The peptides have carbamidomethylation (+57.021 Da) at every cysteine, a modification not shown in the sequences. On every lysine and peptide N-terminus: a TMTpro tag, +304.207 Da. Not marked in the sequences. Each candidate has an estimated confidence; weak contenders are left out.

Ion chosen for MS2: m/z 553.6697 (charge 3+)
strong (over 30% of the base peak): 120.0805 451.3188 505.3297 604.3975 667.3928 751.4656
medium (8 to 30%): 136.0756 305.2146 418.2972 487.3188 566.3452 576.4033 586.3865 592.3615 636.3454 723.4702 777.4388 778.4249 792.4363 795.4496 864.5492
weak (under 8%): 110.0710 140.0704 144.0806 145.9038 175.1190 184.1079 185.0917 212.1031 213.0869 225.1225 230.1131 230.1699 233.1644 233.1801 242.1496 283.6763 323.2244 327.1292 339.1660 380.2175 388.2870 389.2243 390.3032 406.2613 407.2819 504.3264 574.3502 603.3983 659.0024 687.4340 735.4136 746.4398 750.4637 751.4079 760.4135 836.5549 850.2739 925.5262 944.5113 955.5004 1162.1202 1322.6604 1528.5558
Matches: {"ISVFIQTDK": "very high, 99%"}
Elemental formula: C64[13C]14H129N13[15N]4O21
Theoretical neutral mass: 1657.9900 Da
Mass error: -1.6 ppm
Organism: Homo sapiens
Precursor neutral mass: 1657.987 Da
Stretches of unproven order: none
Peak assignments: imm F 120.0805, internal QT-H2O 212.1031, internal QT 230.1131, internal IQ 242.1496, y2^2 283.6763, tag ion 305.2146, y4-H2O^2 389.2243, a1 390.3032, b1 418.2972, y1 451.3188, b2-H2O 487.3188, b2 505.3297, y2 566.3452, a3 576.4033, b3-H2O 586.3865, b3 604.3975, y3 667.3928, a4 723.4702, b4 751.4656, y4-H2O 777.4388, y4-NH3 778.4249, y4 795.4496, a5 836.5549, b5 864.5492

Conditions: Source organism: Homo sapiens. Proteins were cut into peptides with trypsin. The instrument was Orbitrap Exploris 480, and the fragmentation method was HCD.